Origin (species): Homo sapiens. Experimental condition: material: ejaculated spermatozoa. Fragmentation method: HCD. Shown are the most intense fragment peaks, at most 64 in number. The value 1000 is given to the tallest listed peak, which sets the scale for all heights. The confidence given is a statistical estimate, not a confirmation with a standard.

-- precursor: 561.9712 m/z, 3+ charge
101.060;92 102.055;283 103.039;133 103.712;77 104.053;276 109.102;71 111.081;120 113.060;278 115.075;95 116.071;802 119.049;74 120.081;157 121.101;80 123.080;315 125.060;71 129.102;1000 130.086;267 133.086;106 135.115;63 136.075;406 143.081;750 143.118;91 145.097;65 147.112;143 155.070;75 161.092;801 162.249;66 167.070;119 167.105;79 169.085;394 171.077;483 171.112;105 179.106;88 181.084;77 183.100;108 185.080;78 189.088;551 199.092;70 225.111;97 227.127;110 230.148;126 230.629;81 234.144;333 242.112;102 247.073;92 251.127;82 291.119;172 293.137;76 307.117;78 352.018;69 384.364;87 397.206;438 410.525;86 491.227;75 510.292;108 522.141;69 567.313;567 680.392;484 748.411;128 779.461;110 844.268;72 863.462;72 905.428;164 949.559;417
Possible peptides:
* STADMTKGLVLGIYSK - 99%
PTMs: none | Chemical formula: C74H126N18O24S | Calculated monoisotopic mass: 1682.8913 Da | Precursor error: +0.3 ppm | Explained intensity: 54% | Bond coverage: 9 of 15 | From protein: Cytosol aminopeptidase (LAP3, P28838) | Taxon: Homo sapiens | Order not shown by the fragments: S1-T2, A3-K7, G8-L9
Matched peaks: 104.053 (Imm-M), 129.102 (y1-H2O), 130.086 (y1-NH3), 136.075 (Imm-Y), 143.118 (internal GL-CO), 147.112 (y1), 161.092 (a2), 171.077 (b2-H2O), 171.112 (internal GL), 189.088 (b2), 230.148 (internal TK), 234.144 (y2), 242.112 (b3-H2O), 247.073 (internal DM), 397.206 (y3), 510.292 (y4), 567.313 (y5), 680.392 (y6), 748.411 (y14^2+), 779.461 (y7), 905.428 (b9), 949.559 (y9)